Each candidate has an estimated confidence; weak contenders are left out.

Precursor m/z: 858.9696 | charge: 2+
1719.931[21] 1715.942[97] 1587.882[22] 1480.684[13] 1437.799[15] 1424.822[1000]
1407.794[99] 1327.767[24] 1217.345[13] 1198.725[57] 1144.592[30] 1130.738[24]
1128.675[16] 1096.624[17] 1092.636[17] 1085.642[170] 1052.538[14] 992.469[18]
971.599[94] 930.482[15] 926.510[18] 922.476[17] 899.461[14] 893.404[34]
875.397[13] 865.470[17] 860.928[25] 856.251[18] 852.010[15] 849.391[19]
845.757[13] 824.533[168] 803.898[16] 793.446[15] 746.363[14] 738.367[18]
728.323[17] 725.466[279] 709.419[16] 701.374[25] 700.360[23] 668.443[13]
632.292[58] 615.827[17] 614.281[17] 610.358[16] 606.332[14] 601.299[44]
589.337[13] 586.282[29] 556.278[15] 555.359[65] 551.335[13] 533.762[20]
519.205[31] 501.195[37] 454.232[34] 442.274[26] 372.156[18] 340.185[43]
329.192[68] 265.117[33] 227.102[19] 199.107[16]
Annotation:
y3: 329.192
y4: 442.274
y5: 555.359
y6: 668.443
y7: 725.466
y8: 824.533
y9: 971.599
y10: 1085.642
y11: 1198.725
y12: 1327.767
y13: 1424.822
y14: 1587.882
b4: 519.205
b5: 632.292
b7: 893.404
b8: 992.469
y13-NH3: 1407.794
b3-H2O: 372.156
b4-H2O: 501.195
b5-H2O: 614.281
b6-H2O: 728.323
b7-H2O: 875.397
a2: 265.117
int(PE-CO): 199.107
int(PE): 227.102
int(PEI): 340.185
int(PEINF): 601.299
int(PEINFV): 700.360
Hits:
* EYPEINFVGLLIGPR (99%)
Modifications: none | Elemental formula: C81H125N19O22 | Explained intensity: 78% | Backbone bonds with an ion: 12 of 14 | Source protein: Splicing factor 1 (Sf1, Q64213) | Precursor neutral mass: 1715.925 Da | Specificity: one end was not made by the enzyme | Order not shown by the fragments: G13-R15

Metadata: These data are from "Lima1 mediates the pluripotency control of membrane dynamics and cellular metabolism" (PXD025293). organism=Mus musculus. Sample details: treatment: proximity-dependent biotinylation of Lima1 interactors; extract: anti-biotin antibody enrichment of biotinylated peptides. Protein digestion was performed with trypsin. The instrument used was timsTOF Pro. Multiply charged fragments may be listed at their singly charged m/z, since the data were charge-deconvoluted.